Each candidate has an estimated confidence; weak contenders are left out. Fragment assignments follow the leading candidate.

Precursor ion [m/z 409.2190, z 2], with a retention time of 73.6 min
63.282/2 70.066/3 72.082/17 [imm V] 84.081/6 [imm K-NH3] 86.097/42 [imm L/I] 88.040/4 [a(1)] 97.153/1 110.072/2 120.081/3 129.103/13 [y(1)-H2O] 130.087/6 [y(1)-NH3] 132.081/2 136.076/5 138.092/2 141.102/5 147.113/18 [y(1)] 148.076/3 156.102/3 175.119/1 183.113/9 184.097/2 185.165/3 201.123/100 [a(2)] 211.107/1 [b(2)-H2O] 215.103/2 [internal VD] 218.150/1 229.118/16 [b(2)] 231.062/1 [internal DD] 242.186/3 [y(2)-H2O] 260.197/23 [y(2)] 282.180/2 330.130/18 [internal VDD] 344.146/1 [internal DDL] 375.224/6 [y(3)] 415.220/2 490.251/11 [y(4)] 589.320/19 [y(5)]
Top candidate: DLVDDLK (0.99)
Mods: none
Monoisotopic mass: 816.4229 Da
Backbone bonds with an ion: 5 of 6
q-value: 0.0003
Protein: Annexin A5 (Anxa5, P48036)
Species: Mus musculus
Order taken from the database: D1-L2

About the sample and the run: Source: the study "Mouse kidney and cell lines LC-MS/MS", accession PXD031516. Biological source: Mus musculus. Sample conditions: genotype: wild type. enzyme=trypsin. Peptide fragmentation: HCD.